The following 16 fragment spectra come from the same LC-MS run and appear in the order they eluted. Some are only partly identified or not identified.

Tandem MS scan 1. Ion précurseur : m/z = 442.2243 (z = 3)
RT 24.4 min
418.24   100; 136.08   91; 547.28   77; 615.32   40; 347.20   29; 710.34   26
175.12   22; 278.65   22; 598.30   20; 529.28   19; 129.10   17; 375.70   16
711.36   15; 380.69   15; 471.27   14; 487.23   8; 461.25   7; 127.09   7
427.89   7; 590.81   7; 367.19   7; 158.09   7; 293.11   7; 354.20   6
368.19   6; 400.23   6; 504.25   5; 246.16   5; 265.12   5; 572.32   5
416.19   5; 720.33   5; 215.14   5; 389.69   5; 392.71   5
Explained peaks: 175.12 y1 | 246.16 y2 | 347.20 y3 | 418.24 y4 | 547.28 y5 | 710.34 y6 | 590.81 y10 2+ | 416.19 b3 | 487.23 b4 | 615.32 b5 | 389.69 b6 2+ | 158.09 y1-NH3 | 400.23 y4-H2O | 529.28 y5-H2O | 598.30 b5-NH3 | 380.69 b6-H2O 2+ | 265.12 internal YE-CO | 293.11 internal YE | 471.27 internal DRAK | 136.08 immonium Y
Proposed peptides:
- (+43.01)-TDRAKYEATAR - 90%
Modified residues: carbamylation on the N-terminus
Formula: C54H89N19O20
Cleavages seen: 9 of 10
Taxon: Arabidopsis thaliana

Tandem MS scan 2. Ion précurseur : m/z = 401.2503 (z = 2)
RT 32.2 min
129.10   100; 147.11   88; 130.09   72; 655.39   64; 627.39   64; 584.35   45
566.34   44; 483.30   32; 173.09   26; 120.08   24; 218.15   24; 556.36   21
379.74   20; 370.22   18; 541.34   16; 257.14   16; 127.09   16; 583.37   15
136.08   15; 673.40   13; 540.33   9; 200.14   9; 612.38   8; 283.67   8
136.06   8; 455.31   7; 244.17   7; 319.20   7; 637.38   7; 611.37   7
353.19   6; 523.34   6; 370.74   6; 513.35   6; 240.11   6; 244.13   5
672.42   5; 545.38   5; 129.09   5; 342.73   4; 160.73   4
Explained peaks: 147.11 y1 | 218.15 y2 | 319.20 y3 | 257.14 b2 | 370.22 b3 | 483.30 b4 | 584.35 b5 | 655.39 b6 | 129.10 y1-H2O | 130.09 y1-NH3 | 200.14 y2-H2O | 342.73 y6-NH3 2+ | 240.11 b2-NH3 | 353.19 b3-NH3 | 566.34 b5-H2O | 283.67 b5-H2O 2+ | 637.38 b6-H2O | 455.31 a4 | 556.36 a5 | 627.39 a6 | 173.09 internal TA
Proposed peptides:
- (+43.01)-GRILTAK - 45%
- (+43.01)-GRLLTAK - 45%
The sequence fits with Ile and with Leu.

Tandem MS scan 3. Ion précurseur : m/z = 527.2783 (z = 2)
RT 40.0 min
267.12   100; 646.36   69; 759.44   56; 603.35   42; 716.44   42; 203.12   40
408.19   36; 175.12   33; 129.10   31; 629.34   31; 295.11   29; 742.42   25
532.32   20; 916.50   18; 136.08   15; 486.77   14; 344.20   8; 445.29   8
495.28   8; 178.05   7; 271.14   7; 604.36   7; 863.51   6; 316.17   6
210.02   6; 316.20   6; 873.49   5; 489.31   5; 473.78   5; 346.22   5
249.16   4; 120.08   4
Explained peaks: 175.12 y1 | 346.22 y2 | 445.29 y3 | 532.32 y4 | 646.36 y5 | 759.44 y6 | 295.11 b2 | 408.19 b3 | 742.42 y6-NH3 | 344.20 b3-CH4SO | 267.12 a2 | 495.28 precursor-CH4SO 2+ | 120.08 immonium F
Proposed peptides:
- M(+15.99)FINSVK(+43.01)R - 90%
Modified residues: oxidation on M1 and carbamylation on K7
Formula: C45H76N14O13S
Cleavages seen: 6 of 7

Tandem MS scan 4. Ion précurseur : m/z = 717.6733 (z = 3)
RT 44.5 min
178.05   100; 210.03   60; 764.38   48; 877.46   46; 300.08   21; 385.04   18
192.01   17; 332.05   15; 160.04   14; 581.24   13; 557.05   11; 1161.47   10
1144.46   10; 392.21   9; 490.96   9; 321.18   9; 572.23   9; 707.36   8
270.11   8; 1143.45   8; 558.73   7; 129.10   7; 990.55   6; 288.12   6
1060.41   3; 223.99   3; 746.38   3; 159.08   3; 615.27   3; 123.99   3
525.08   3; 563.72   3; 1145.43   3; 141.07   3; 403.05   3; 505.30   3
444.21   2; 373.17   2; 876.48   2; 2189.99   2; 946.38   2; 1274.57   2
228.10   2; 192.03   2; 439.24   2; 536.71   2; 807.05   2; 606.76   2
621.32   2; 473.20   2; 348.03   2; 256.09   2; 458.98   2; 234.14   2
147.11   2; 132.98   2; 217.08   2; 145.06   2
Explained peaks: 147.11 y1 | 234.14 y2 | 321.18 y3 | 392.21 y4 | 505.30 y5 | 707.36 y7 | 764.38 y8 | 877.46 y9 | 439.24 y9 2+ | 990.55 y10 | 159.08 b2 | 288.12 b3 | 473.20 b5 | 946.38 b9 | 1060.41 b10 | 1161.47 b11 | 581.24 b11 2+ | 129.10 y1-H2O | 141.07 b2-H2O | 270.11 b3-H2O | 1143.45 b11-H2O | 572.23 b11-H2O 2+ | 373.17 internal IGSD | 444.21 internal DNTI | 1144.46 b11-H2O 13C
Proposed peptides:
- ASEANDKN(+0.98)DNTIIGSDLASSK - 80%
- ASEANDKNDN(+0.98)TIIGSDLASSK - 5%
- ASEAN(+0.98)DKNDNTIIGSDLASSK - 5%
These differ only in where the modification sits.
Taxon: Arabidopsis thaliana

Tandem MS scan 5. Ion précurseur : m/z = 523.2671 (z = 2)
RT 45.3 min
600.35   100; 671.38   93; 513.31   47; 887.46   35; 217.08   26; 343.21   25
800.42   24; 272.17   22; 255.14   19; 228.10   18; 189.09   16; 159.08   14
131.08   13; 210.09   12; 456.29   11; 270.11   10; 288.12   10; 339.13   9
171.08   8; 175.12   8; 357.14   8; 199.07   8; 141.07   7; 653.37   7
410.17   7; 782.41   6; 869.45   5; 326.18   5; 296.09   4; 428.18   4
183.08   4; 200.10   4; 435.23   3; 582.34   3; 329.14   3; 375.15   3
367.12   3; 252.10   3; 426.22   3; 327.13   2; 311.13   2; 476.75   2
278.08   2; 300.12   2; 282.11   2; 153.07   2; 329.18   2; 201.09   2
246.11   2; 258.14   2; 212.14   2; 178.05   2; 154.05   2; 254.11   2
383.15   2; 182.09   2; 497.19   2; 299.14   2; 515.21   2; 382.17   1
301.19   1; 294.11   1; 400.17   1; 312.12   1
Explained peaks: 175.12 y1 | 272.17 y2 | 343.21 y3 | 456.29 y4 | 513.31 y5 | 600.35 y6 | 671.38 y7 | 800.42 y8 | 887.46 y9 | 159.08 b2 | 246.11 b3 | 375.15 b4 | 255.14 y2-NH3 | 326.18 y3-NH3 | 582.34 y6-H2O | 653.37 y7-H2O | 782.41 y8-H2O | 869.45 y9-H2O | 435.23 y9-H2O 2+ | 141.07 b2-H2O | 228.10 b3-H2O | 357.14 b4-H2O | 428.18 b5-H2O | 515.21 b6-H2O | 131.08 a2 | 171.08 internal TS-H2O | 183.08 internal EA-H2O | 189.09 internal TS | 199.07 internal SE-H2O | 201.09 internal EA | 217.08 internal SE | 258.14 internal SGL | 270.11 internal SEA-H2O | 288.12 internal SEA | 329.18 internal ASGL
Proposed peptides:
- GTSEASGLAPR - 99%
Modified residues: none
Formula: C42H72N14O17
Cleavages seen: 9 of 10

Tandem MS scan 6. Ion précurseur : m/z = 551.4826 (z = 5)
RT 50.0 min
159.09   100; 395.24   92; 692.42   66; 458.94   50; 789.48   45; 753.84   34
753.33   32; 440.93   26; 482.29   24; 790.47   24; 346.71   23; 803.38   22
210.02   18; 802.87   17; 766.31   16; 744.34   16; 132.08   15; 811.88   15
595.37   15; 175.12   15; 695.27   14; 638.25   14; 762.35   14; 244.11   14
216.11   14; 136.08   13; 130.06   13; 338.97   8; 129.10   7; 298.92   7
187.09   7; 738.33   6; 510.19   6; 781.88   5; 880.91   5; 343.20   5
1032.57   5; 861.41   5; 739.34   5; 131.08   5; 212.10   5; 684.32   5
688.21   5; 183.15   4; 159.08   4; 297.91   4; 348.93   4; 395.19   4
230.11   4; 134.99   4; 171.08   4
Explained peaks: 175.12 y1 | 482.29 y4 | 595.37 y5 | 692.42 y6 | 346.71 y6 2+ | 789.48 y7 | 395.24 y7 2+ | 1032.57 y9 | 762.35 b15 2+ | 811.88 b16 2+ | 861.41 b17 2+ | 510.19 b5-H2O | 638.25 b6-H2O | 695.27 b7-H2O | 766.31 b8-H2O | 753.33 b15-H2O 2+ | 753.84 b15-NH3 2+ | 802.87 b16-H2O 2+ | 803.38 b16-NH3 2+ | 880.91 b18-H2O 2+ | 131.08 internal AS-CO | 159.08 internal AS | 216.11 internal GW-CO | 244.11 internal GW | 159.09 immonium W
Proposed peptides:
- ESSSHQGASPPRSSQVVGWPPIGLHR - 90%
Modified residues: none
Formula: C119H185N39O37
Cleavages seen: 8 of 25

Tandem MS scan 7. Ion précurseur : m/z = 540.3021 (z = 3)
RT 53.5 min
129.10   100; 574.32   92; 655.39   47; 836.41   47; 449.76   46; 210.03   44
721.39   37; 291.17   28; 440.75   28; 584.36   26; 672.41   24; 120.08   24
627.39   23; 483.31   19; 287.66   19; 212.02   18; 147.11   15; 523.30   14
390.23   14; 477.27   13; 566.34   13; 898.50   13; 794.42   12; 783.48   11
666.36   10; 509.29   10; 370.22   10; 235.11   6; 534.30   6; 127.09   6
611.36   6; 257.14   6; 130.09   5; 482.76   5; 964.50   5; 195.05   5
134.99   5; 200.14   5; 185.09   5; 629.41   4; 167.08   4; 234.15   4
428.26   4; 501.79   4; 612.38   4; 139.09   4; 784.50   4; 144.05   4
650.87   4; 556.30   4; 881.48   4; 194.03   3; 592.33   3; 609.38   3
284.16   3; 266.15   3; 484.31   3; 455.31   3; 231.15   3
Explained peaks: 147.11 y1 | 234.15 y2 | 291.17 y3 | 390.23 y4 | 477.27 y5 | 574.32 y6 | 287.66 y6 2+ | 721.39 y7 | 836.41 y8 | 964.50 y9 | 482.76 y9 2+ | 257.14 b2 | 370.22 b3 | 483.31 b4 | 584.36 b5 | 655.39 b6 | 783.48 b7 | 898.50 b8 | 449.76 b8 2+ | 523.30 b9 2+ | 129.10 y1-H2O | 130.09 y1-NH3 | 556.30 y6-H2O | 566.34 b5-H2O | 284.16 b5-NH3 2+ | 881.48 b8-NH3 | 440.75 b8-H2O 2+ | 455.31 a4 | 627.39 a6 | 534.30 precursor-H2O 3+ | 167.08 internal PS-H2O | 185.09 internal PS | 200.14 internal AK | 120.08 immonium F
Proposed peptides:
- (+43.01)-GRILTAKDFPSVGSK - 45%
- (+43.01)-GRLLTAKDFPSVGSK - 45%
The sequence fits with Ile and with Leu.

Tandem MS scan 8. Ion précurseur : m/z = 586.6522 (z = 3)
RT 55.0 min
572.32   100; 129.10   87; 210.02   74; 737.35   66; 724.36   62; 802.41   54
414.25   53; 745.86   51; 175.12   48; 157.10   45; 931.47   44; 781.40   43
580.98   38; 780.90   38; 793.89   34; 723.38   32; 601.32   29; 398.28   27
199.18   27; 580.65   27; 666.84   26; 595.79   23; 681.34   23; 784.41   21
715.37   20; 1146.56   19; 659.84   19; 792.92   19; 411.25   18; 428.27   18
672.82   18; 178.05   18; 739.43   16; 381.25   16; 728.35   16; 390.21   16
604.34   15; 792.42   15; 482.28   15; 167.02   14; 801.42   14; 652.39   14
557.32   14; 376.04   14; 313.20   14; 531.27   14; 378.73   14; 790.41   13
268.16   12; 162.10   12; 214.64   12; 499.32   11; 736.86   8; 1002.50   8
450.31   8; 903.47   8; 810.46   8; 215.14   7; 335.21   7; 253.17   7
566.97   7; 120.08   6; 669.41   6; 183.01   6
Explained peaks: 175.12 y1 | 428.27 y3 | 214.64 y3 2+ | 499.32 y4 | 669.41 y6 | 335.21 y6 2+ | 378.73 y7 2+ | 414.25 y8 2+ | 601.32 y12 2+ | 666.84 y13 2+ | 723.38 y14 2+ | 801.42 y15 2+ | 157.10 b1 | 313.20 b2 | 557.32 b4 | 931.47 b8 | 1002.50 b9 | 1146.56 b11 | 792.42 b15 2+ | 411.25 y3-NH3 | 482.28 y4-NH3 | 652.39 y6-NH3 | 739.43 y7-NH3 | 810.46 y8-NH3 | 792.92 y15-NH3 2+ | 784.41 b7-H2O | 129.10 a1 | 903.47 a8 | 580.65 precursor-H2O 3+ | 580.98 precursor-NH3 3+
Proposed peptides:
- (+43.01)-LRIMGTSEASGLAPRR - 85%
- other - 15%
Modified residues: carbamylation on the N-terminus
Formula: C72H128N26O23S
Cleavages seen: 11 of 15

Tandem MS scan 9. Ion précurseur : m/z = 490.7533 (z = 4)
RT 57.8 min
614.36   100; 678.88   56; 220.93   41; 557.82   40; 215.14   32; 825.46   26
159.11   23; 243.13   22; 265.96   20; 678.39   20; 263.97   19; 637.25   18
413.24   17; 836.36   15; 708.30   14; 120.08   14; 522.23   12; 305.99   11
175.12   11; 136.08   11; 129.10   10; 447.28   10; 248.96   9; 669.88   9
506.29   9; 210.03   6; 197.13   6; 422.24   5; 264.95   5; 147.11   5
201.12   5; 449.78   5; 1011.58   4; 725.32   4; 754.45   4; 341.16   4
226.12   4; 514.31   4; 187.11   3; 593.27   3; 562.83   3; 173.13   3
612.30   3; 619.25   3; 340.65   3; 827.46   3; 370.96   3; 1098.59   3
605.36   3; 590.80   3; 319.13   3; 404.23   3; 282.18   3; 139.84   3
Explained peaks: 147.11 y1 | 422.24 y3 | 678.39 y6 | 825.46 y7 | 413.24 y7 2+ | 1011.58 y9 | 506.29 y9 2+ | 562.83 y10 2+ | 522.23 b4 | 637.25 b5 | 319.13 b5 2+ | 708.30 b6 | 836.36 b7 | 129.10 y1-H2O | 404.23 y3-H2O | 341.16 b3-H2O | 619.25 b5-H2O | 120.08 immonium F | 136.08 immonium Y
Proposed peptides:
- N(+0.98)SRYDAQISVFGAKFQK - 95%
Modified residues: deamidation on N1
Formula: C88H134N24O27
Cleavages seen: 9 of 16

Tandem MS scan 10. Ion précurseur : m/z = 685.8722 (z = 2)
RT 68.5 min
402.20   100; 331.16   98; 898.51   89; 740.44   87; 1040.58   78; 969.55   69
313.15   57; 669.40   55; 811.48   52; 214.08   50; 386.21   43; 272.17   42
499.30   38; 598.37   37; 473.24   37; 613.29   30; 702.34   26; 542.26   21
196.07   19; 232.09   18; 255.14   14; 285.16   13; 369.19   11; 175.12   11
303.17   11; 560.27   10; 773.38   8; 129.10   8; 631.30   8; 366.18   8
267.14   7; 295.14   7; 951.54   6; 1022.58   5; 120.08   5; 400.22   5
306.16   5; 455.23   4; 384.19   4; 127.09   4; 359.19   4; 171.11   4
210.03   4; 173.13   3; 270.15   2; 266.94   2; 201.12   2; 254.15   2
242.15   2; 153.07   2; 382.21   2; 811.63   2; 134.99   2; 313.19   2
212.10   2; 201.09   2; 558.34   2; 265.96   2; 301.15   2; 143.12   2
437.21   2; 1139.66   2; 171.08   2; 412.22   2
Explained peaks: 175.12 y1 | 272.17 y2 | 386.21 y3 | 499.30 y4 | 598.37 y5 | 669.40 y6 | 740.44 y7 | 811.48 y8 | 898.51 y9 | 969.55 y10 | 1040.58 y11 | 1139.66 y12 | 232.09 b2 | 331.16 b3 | 402.20 b4 | 473.24 b5 | 560.27 b6 | 631.30 b7 | 702.34 b8 | 773.38 b9 | 255.14 y2-NH3 | 369.19 y3-NH3 | 951.54 y10-H2O | 1022.58 y11-H2O | 214.08 b2-H2O | 313.15 b3-H2O | 384.19 b4-H2O | 455.23 b5-H2O | 542.26 b6-H2O | 613.29 b7-H2O | 303.17 a3 | 143.12 internal VA-CO | 171.11 internal VA | 173.13 internal TV-CO | 201.12 internal TV | 212.10 internal NP | 242.15 internal VAA | 301.15 internal AASA | 313.19 internal AAAV
Proposed peptides:
- (+43.01)-STVAASAAAVINPR - 90%
Modified residues: carbamylation on the N-terminus
Formula: C57H99N19O20
Cleavages seen: 12 of 13

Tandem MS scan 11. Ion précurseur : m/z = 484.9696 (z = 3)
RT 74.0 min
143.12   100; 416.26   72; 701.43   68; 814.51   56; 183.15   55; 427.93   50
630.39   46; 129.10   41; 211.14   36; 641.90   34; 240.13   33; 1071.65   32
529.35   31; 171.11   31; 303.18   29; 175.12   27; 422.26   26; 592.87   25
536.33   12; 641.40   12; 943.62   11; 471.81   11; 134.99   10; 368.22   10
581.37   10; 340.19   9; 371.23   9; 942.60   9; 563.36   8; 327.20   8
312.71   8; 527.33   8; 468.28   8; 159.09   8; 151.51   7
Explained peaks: 175.12 y1 | 303.18 y2 | 416.26 y3 | 529.35 y4 | 630.39 y5 | 701.43 y6 | 814.51 y7 | 942.60 y8 | 471.81 y8 2+ | 1071.65 y9 | 536.33 y9 2+ | 592.87 y10 2+ | 641.40 y11 2+ | 427.93 y11 3+ | 171.11 b2 | 527.33 y9-H2O 2+ | 143.12 a2 | 183.15 internal PL-CO | 211.14 internal PL | 340.19 internal PLE | 371.23 internal LEK | 468.28 internal PLEK | 581.37 internal PLEKL | 641.90 y11 2+ 13C
Proposed peptides:
- AVPLEKLATLLQR as its M+1 isotope - 99%
Modified residues: none
Formula: C66H118N18O18
Cleavages seen: 11 of 12
Taxon: Arabidopsis thaliana

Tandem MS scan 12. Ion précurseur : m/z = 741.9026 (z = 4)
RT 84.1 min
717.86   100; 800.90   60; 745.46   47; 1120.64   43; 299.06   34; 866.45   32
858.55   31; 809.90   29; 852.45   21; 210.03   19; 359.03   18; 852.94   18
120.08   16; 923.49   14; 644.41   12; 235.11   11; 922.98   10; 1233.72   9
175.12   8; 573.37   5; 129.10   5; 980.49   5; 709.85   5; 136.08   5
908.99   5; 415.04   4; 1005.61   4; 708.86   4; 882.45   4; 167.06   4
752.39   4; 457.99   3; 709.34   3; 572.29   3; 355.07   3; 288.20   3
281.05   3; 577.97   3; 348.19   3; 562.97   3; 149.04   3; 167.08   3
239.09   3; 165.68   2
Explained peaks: 175.12 y1 | 288.20 y2 | 573.37 y5 | 644.41 y6 | 745.46 y7 | 858.55 y8 | 1005.61 y9 | 1120.64 y10 | 1233.72 y11 | 717.86 b12 2+ | 809.90 b14 2+ | 866.45 b15 2+ | 577.97 b15 3+ | 922.98 b16 2+ | 980.49 b17 2+ | 708.86 b12-H2O 2+ | 709.34 b12-NH3 2+ | 800.90 b14-H2O 2+ | 120.08 immonium F | 136.08 immonium Y | 709.85 b12-NH3 2+ 13C | 923.49 b16 2+ 13C
Proposed peptides:
- RFPRPLQYSSSDPSLLN(+0.98)FITATAILR - 90%
Modified residues: deamidation on N17
Formula: C135H214N36O39
Cleavages seen: 11 of 25

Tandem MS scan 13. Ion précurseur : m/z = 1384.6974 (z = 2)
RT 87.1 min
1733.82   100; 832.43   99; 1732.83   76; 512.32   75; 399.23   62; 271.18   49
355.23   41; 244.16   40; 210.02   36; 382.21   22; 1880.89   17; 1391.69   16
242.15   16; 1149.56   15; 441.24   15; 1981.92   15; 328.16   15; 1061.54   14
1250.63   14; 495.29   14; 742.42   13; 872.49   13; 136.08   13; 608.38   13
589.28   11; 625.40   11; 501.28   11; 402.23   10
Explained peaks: 244.16 y2 | 402.23 y4 | 832.43 y7 | 1061.54 y10 | 1391.69 y14 | 271.18 b2 | 399.23 b3 | 512.32 b4 | 625.40 b5 | 382.21 b3-NH3 | 495.29 b4-NH3 | 608.38 b5-NH3 | 872.49 b7-NH3 | 242.15 internal QL | 355.23 internal QLI | 589.28 internal PFWSA | 136.08 immonium Y
Proposed peptides:
- VK(+43.01)QLIYTFPEDAATSTGAPFWSAPK - 25%
- (+43.01)-VKQLIYTFPEDAATSTGAPFWSAPK - 10%
- other - 65%
These differ only in where the modification sits.

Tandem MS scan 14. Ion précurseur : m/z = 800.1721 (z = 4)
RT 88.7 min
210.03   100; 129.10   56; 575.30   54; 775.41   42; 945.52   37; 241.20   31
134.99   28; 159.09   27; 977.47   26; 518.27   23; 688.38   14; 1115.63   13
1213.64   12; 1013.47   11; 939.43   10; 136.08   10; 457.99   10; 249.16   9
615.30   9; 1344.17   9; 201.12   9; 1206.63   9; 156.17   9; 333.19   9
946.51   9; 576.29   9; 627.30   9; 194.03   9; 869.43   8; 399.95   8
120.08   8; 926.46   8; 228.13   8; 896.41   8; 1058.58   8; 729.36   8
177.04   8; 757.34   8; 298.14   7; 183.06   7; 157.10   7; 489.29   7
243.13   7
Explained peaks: 333.19 y2 | 518.27 y5 | 575.30 y6 | 688.38 y7 | 775.41 y8 | 945.52 y10 | 1115.63 y12 | 157.10 b2 | 615.30 b6 | 1213.64 b12 | 129.10 a2 | 201.12 internal LS | 228.13 internal NL | 243.13 internal EL | 298.14 internal PAE | 627.30 internal PAESEL | 159.09 immonium W
Proposed peptides:
- GVSELEVGKSNLPAESELELGLGLSLGGGAWK as its M+1 isotope - 90%
Modified residues: none
Formula: C141H230N36O48
Cleavages seen: 10 of 31

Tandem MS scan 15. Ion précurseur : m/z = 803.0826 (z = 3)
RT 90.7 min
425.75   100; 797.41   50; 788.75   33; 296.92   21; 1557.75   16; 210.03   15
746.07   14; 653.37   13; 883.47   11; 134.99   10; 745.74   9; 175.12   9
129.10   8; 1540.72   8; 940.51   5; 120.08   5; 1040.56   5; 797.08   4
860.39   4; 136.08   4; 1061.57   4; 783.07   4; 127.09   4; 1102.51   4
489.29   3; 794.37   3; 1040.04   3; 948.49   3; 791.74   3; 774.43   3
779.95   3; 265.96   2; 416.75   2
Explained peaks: 175.12 y1 | 425.75 y7 2+ | 653.37 y12 2+ | 774.43 y14 2+ | 883.47 y16 2+ | 1040.04 y19 2+ | 745.74 y20 3+ | 860.39 b7 | 1102.51 b9 | 1557.75 b14 | 416.75 y7-H2O 2+ | 948.49 y8-NH3 | 1061.57 y9-NH3 | 1540.72 b14-NH3 | 797.08 precursor-H2O 3+ | 797.41 precursor-NH3 3+ | 136.08 immonium Y | 746.07 y20 3+ 13C
Proposed peptides:
- (+43.01)-ERAEISMLEGAVLDIRYGVSR - 35%
- other - 65%

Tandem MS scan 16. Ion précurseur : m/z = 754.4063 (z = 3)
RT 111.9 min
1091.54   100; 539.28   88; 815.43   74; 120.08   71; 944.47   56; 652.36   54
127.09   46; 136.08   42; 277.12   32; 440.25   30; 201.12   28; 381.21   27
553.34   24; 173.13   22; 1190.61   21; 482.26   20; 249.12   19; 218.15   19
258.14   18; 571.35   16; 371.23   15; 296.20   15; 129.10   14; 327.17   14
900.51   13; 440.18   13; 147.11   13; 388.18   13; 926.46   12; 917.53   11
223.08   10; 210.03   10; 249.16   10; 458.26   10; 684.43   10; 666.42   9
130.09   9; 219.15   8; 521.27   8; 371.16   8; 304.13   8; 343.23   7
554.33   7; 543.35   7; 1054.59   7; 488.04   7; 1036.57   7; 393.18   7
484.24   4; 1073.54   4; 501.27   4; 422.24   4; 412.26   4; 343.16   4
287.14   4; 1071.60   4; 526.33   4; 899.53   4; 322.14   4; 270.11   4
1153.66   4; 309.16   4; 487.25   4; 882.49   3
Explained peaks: none
Proposed peptides: no peptide assigned

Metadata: The biological source of the sample is Arabidopsis thaliana. In vitro reconstitution of auxin-triggered, SCF-TIR1-dependent ubiquitylation of the Arabidopsis AUX/IAA proteins IAA7 and IAA12, analysed by LC-MS to map ubiquitylated lysines. Related experiments use DSBU crosslinking mass spectrometry of TIR1-AUX/IAA complexes with and without auxin. In vitro ubiquitylation reactions stopped with urea, reduced and alkylated (or not), trypsin digested, desalted; C18 nano-LC 120 min gradient on Q Exactive Plus, Top10 DDA HCD; GG/LRGG remnant search. Peptides were generated by digestion with trypsin. The measurements were made on Q Exactive Plus.